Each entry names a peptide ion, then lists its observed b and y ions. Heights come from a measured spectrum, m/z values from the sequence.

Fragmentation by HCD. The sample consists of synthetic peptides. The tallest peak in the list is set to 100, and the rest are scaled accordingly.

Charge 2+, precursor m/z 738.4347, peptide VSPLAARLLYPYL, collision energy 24
(187.108 3.00%) b2+
(295.165 6.00%) y2+
(392.218 100.00%) y3+
(397.245 2.00%) b4+
(461.298 2.00%) b9++
(468.282 3.00%) b5+
(542.829 6.00%) b10++
(555.281 56.98%) y4+
(591.356 10.00%) b11++
(645.384 40.99%) y11++
(672.887 3.00%) b12++
(688.900 1.00%) y12++
(695.420 2.00%) b7+
(808.504 3.00%) b8+
(921.588 56.98%) b9+
(937.551 2.00%) y7+
(1008.588 6.00%) y8+
(1079.625 8.00%) y9+
(1084.651 91.99%) b10+
(1192.709 2.00%) y10+
(1289.762 5.00%) y11+

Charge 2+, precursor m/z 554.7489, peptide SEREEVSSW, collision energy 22
(205.097 77.00%) y1+
(217.082 2.00%) b2+
(292.129 50.98%) y2+
(373.183 1.00%) b3+
(379.161 18.99%) y3+
(409.188 2.00%) b7++
(452.704 4.00%) b8++
(478.230 3.00%) y4+
(502.226 1.00%) b4+
(631.268 10.00%) b5+
(730.337 54.98%) b6+
(736.315 1.00%) y6+
(817.369 58.98%) b7+
(892.416 3.00%) y7+
(904.401 100.00%) b8+

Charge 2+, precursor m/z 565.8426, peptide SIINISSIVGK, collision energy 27
(147.113 6.00%) y1+
(201.123 64.99%) b2+
(204.134 16.00%) y2+
(303.203 10.00%) y3+
(314.207 15.00%) b3+
(409.243 1.00%) y8++
(416.287 3.00%) y4+
(428.250 16.00%) b4+
(465.785 31.01%) y9++
(503.319 11.00%) y5+
(541.334 8.00%) b5+
(590.351 68.02%) y6+
(628.366 3.00%) b6+
(703.435 40.99%) y7+
(817.478 97.02%) y8+
(927.551 2.00%) b9+
(930.562 100.00%) y9+
(984.572 2.00%) b10+

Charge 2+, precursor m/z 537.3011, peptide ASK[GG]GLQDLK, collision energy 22
(147.113 23.00%) y1+
(159.076 6.00%) b2+
(260.197 52.00%) y2+
(375.224 23.00%) y3+
(401.214 41.99%) b3+
(458.267 87.99%) y7++
(501.783 50.00%) y8++
(503.282 18.99%) y4+
(571.320 11.00%) b5+
(616.366 10.00%) y5+
(673.388 100.00%) y6+
(699.378 12.00%) b6+
(814.405 43.99%) b7+
(915.526 14.00%) y7+
(927.489 26.00%) b8+

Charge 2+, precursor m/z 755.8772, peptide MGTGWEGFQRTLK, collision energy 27
(147.113 29.00%) y1+
(260.197 16.00%) y2+
(290.117 9.00%) b3+
(347.138 9.00%) b4+
(361.245 11.00%) y3+
(517.346 16.00%) y4+
(533.218 14.00%) b5+
(575.759 4.00%) b10++
(582.812 17.00%) y9++
(611.322 38.99%) y10++
(626.282 18.01%) b11++
(645.404 18.99%) y5+
(661.846 52.00%) y11++
(662.260 10.00%) b6+
(682.824 11.00%) b12++
(690.357 56.98%) y12++
(792.473 15.00%) y6+
(849.494 100.00%) y7+
(978.537 79.00%) y8+
(994.409 3.00%) b9+
(1150.510 10.00%) b10+
(1164.616 20.00%) y9+
(1221.637 21.00%) y10+
(1251.557 13.00%) b11+
(1364.642 28.00%) b12+
(1379.707 10.00%) y12+

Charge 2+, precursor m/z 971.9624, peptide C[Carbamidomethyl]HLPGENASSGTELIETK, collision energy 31
(147.113 2.00%) y1+
(248.160 12.00%) y2+
(298.097 98.00%) b2+
(377.203 8.00%) y3+
(411.181 100.00%) b3+
(490.287 5.00%) y4+
(603.371 3.00%) y5+
(670.780 1.00%) b13++
(694.298 1.00%) b6+
(727.322 2.00%) b14++
(766.876 4.00%) y15++
(823.418 5.00%) y16++
(879.378 1.00%) b8+
(890.483 3.00%) y8+
(977.515 3.00%) y9+
(1064.547 5.00%) y10+
(1135.584 3.00%) y11+
(1249.627 4.00%) y12+
(1340.554 1.00%) b13+
(1435.691 1.00%) y14+
(1532.744 27.00%) y15+
(1645.828 1.00%) y16+

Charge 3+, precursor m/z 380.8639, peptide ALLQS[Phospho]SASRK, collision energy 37
(147.113 14.00%) y1+
(185.128 40.99%) b2+
(231.145 5.00%) y4++
(274.661 3.00%) y5++
(303.214 10.00%) y2+
(390.246 60.99%) y3+
(461.283 54.98%) y4+
(478.732 2.00%) y8++
(548.315 100.00%) y5+
(715.313 9.00%) y6+

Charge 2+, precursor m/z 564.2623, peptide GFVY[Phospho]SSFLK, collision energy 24
(147.113 6.00%) y1+
(205.097 43.99%) b2+
(260.197 4.00%) y2+
(304.166 15.00%) b3+
(407.265 3.00%) y3+
(462.217 100.00%) y7++
(494.297 4.00%) y4+
(535.752 16.00%) y8++
(547.195 6.00%) b4+
(581.329 18.01%) y5+
(824.359 81.01%) y6+
(923.427 73.00%) y7+
(981.412 1.00%) b8+

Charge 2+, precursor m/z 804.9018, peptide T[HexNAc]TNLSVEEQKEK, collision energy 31
(404.250 12.00%) y3+
(602.314 56.01%) y10++
(661.352 26.00%) y5+
(790.394 62.01%) y6+
(889.463 37.99%) y7+
(976.495 100.00%) y8+
(1089.579 37.99%) y9+
(1203.622 30.00%) y10+